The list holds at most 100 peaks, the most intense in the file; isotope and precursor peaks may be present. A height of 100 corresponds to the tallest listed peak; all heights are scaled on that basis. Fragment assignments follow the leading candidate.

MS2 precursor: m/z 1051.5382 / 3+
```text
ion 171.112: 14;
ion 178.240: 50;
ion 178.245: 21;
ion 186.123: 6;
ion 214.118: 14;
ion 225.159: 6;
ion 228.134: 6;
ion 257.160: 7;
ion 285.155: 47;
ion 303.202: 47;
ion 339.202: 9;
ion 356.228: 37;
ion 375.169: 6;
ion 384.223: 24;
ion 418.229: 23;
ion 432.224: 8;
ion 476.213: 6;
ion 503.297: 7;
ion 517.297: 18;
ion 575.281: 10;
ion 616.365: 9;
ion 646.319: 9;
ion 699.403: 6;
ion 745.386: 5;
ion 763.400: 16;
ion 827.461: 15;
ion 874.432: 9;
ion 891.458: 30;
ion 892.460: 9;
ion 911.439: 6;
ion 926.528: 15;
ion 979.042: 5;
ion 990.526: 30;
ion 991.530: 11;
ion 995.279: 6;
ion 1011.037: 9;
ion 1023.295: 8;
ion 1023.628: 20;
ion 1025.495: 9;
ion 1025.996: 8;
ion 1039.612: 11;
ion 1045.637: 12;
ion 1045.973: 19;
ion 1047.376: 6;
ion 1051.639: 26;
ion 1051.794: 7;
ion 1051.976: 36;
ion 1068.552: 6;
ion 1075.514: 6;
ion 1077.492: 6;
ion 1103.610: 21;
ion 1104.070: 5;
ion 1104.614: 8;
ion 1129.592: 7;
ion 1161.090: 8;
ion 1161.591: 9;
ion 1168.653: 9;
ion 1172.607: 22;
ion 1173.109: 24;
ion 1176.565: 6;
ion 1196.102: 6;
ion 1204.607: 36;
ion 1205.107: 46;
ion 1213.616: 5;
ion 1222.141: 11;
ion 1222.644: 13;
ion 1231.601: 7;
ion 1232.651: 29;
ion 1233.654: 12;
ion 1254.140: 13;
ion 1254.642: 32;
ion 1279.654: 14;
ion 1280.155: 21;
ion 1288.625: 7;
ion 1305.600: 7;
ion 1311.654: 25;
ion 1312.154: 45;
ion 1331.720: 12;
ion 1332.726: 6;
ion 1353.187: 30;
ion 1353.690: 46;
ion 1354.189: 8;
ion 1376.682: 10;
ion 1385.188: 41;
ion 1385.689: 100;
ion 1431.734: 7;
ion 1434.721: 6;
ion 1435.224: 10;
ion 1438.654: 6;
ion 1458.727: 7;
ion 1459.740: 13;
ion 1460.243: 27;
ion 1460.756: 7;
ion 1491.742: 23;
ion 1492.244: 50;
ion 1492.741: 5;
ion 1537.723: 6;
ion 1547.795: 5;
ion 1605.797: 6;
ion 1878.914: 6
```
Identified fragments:
- 303.20: y3
- 418.23: y4
- 517.30: y5
- 616.37: y6
- 763.40: y7
- 891.46: y8
- 990.53: y9
- 1103.61: y10
- 1232.65: y11
- 1331.72: y12
- 1547.80: y14
- 1011.04: y18(2+)
- 1068.55: y19(2+)
- 1104.07: y20(2+)
- 1161.09: y21(2+)
- 1204.61: y22(2+)
- 1254.14: y23(2+)
- 1311.65: y24(2+)
- 1385.19: y25(2+)
- 1434.72: y26(2+)
- 1491.74: y28(2+)
- 171.11: b2
- 228.13: b3
- 285.16: b4
- 384.22: b5
- 646.32: b7
- 745.39: b8
- 1288.63: b13
- 1458.73: b15
- 1605.80: b16
- 911.44: b18(2+)
- 1025.50: b20(2+)
- 699.40: y7-CH4SO
- 827.46: y8-CH4SO
- 874.43: y8-NH3
- 926.53: y9-CH4SO
- 1039.61: y10-CH4SO
- 1168.65: y11-CH4SO
- 979.04: y18-CH4SO(2+)
- 1172.61: y22-CH4SO(2+)
- 1196.10: y22-NH3(2+)
- 1222.14: y23-CH4SO(2+)
- 1279.65: y24-CH4SO(2+)
- 1353.19: y25-CH4SO(2+)
- 1376.68: y25-NH3(2+)
- 1459.74: y28-CH4SO(2+)
- 257.16: a4
- 356.23: a5
- 214.12: internal VGG
- 375.17: internal VQM[+15.9949]
- 892.46: y8 13C
- 991.53: y9 13C
- 1026.00: b20(2+) 13C
- 1104.61: y10 13C
- 1161.59: y21(2+) 13C
- 1173.11: y22-CH4SO(2+) 13C
- 1205.11: y22(2+) 13C
- 1222.64: y23-CH4SO(2+) 13C
- 1233.65: y11 13C
- 1254.64: y23(2+) 13C
- 1280.16: y24-CH4SO(2+) 13C
- 1312.15: y24(2+) 13C
- 1332.73: y12 13C
- 1353.69: y25-CH4SO(2+) 13C
- 1354.19: y25-CH4SO(2+) 13C2
- 1385.69: y25(2+) 13C
- 1435.22: y26(2+) 13C
- 1460.24: y28-CH4SO(2+) 13C
- 1460.76: y28-CH4SO(2+) 13C2
- 1492.24: y28(2+) 13C
- 1492.74: y28(2+) 13C2
Leading candidate: AVGGVFDVSNADRLGFSEVELVQM[+15.9949]VVDGVK (confidence 0.99)
Modifications: oxidation on M24
Mass error: +2.2 ppm
Share of listed intensity explained: 80%
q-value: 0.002
Source protein: Creatine kinase B-type (CKB, P12277)
Location: 329-358
Protein's organism: Homo sapiens
Termini: one end was not made by the enzyme

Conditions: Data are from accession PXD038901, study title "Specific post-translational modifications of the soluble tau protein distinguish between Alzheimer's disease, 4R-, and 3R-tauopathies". Sample: Homo sapiens. Proteolytic enzyme: trypsin. Fragmentation was carried out by HCD, with Orbitrap Fusion Lumos as the instrument.